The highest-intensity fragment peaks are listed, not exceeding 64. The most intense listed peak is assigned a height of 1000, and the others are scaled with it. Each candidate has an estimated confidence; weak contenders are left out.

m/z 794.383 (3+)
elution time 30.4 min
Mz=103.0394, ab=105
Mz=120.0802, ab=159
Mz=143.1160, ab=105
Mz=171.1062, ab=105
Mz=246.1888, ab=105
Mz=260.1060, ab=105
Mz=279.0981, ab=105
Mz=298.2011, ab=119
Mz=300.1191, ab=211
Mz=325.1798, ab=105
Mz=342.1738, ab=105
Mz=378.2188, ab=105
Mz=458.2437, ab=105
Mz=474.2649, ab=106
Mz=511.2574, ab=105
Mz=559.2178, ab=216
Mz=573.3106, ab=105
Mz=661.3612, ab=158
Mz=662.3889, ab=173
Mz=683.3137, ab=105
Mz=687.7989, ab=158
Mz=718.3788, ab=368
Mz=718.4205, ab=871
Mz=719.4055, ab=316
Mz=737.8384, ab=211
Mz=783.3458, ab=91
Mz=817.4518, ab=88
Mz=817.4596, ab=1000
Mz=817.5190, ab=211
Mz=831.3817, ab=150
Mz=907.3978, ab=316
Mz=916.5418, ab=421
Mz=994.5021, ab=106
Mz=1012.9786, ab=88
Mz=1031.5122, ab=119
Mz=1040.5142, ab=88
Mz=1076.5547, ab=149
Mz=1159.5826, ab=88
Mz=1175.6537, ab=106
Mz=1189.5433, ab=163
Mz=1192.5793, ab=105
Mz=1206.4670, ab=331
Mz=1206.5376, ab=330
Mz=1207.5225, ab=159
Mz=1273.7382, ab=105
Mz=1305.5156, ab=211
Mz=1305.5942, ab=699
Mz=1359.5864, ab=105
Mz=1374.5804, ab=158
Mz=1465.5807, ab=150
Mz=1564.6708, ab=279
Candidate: YDSTHGVFPSDVC[Carbamidomethyl]VVGGNLMVK
ID confidence: probable
Not ruled out: none found
Modified residues: carbamidomethylation on C13
Molecular formula: C104H161N27O33S2
Share of listed intensity explained: 51%
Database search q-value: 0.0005
Species: Opisthorchis viverrini
Precursor neutral mass: 2380.127 Da
Assigned peaks:
Mz=103.0394, ab=105, annotation=unknown
Mz=120.0802, ab=159, annotation=imm. F
Mz=143.1160, ab=105, annotation=unknown
Mz=171.1062, ab=105, annotation=unknown
Mz=246.1888, ab=105, annotation=y2
Mz=260.1060, ab=105, annotation=int. VC[Carbamidomethyl]
Mz=279.0981, ab=105, annotation=b2
Mz=298.2011, ab=119, annotation=unknown
Mz=300.1191, ab=211, annotation=int. PSD
Mz=325.1798, ab=105, annotation=unknown
Mz=342.1738, ab=105, annotation=int. GGNL
Mz=378.2188, ab=105, annotation=unknown
Mz=458.2437, ab=105, annotation=int. VC[Carbamidomethyl]VV
Mz=474.2649, ab=106, annotation=unknown
Mz=511.2574, ab=105, annotation=unknown
Mz=559.2178, ab=216, annotation=int. PSDVC[Carbamidomethyl]
Mz=573.3106, ab=105, annotation=unknown
Mz=661.3612, ab=158, annotation=y6
Mz=662.3889, ab=173, annotation=unknown
Mz=683.3137, ab=105, annotation=unknown
Mz=687.7989, ab=158, annotation=unknown
Mz=718.3788, ab=368, annotation=y7
Mz=718.4205, ab=871, annotation=unknown
Mz=719.4055, ab=316, annotation=unknown
Mz=737.8384, ab=211, annotation=unknown
Mz=783.3458, ab=91, annotation=unknown
Mz=817.4518, ab=88, annotation=unknown
Mz=817.4596, ab=1000, annotation=y8
Mz=817.5190, ab=211, annotation=unknown
Mz=831.3817, ab=150, annotation=unknown
Mz=907.3978, ab=316, annotation=b8
Mz=916.5418, ab=421, annotation=y9
Mz=994.5021, ab=106, annotation=unknown
Mz=1012.9786, ab=88, annotation=unknown
Mz=1031.5122, ab=119, annotation=unknown
Mz=1040.5142, ab=88, annotation=unknown
Mz=1076.5547, ab=149, annotation=y10
Mz=1159.5826, ab=88, annotation=unknown
Mz=1175.6537, ab=106, annotation=y11
Mz=1189.5433, ab=163, annotation=unknown
Mz=1192.5793, ab=105, annotation=unknown
Mz=1206.4670, ab=331, annotation=unknown
Mz=1206.5376, ab=330, annotation=b11
Mz=1207.5225, ab=159, annotation=b11+i
Mz=1273.7382, ab=105, annotation=unknown
Mz=1305.5156, ab=211, annotation=unknown
Mz=1305.5942, ab=699, annotation=b12
Mz=1359.5864, ab=105, annotation=unknown
Mz=1374.5804, ab=158, annotation=unknown
Mz=1465.5807, ab=150, annotation=b13
Mz=1564.6708, ab=279, annotation=b14

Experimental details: Origin (species): Opisthorchis viverrini. Recorded for this sample: material: 120k extracellular vesicles from adult worm excretory/secretory products; medium: RPMI 1640 with 1% glucose; extract: intravesicular cargo proteins (sonication release); fraction: gel slice 3. Enzyme used for proteolysis: trypsin. The mass spectrometer used for acquisition was TripleTOF 6600.